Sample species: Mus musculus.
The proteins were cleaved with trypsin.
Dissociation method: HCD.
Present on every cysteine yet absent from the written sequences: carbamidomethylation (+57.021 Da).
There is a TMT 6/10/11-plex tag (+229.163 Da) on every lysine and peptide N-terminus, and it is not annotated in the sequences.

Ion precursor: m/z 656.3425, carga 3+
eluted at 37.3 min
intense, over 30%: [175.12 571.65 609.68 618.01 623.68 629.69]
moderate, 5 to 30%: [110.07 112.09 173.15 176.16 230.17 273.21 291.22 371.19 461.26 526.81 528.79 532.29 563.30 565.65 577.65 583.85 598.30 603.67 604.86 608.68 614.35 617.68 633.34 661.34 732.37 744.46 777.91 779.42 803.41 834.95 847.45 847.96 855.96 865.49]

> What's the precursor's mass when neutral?
Taking the proton mass 1.00728 off the m/z and then multiplying by 3 gives 1966.006 Da.

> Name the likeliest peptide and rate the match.
SGSAEAAPRS(+79.97)PKDR
Certainty: 99%

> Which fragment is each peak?
112.09: Imm-R-NH3, 175.12: y1, 230.17: cleaved tag, 461.26: b3, 528.79: b9++, 532.29: b4, 563.30: b10-H3PO4++, 604.86: y9-H3PO4++, 623.68: prec-H3PO4+++, 633.34: a5, 661.34: b5, 732.37: b6, 744.46: y4, 803.41: b7

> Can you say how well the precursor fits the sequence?
The m/z calculates to 656.3419, so the error is +0.9 ppm.

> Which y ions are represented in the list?
y1 and y4.

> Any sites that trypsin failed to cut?
2 found, after R9 and K12.

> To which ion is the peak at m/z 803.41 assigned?
It is b7 at m/z 803.41: the first 7 residues (SGSAEAA), charge 1+.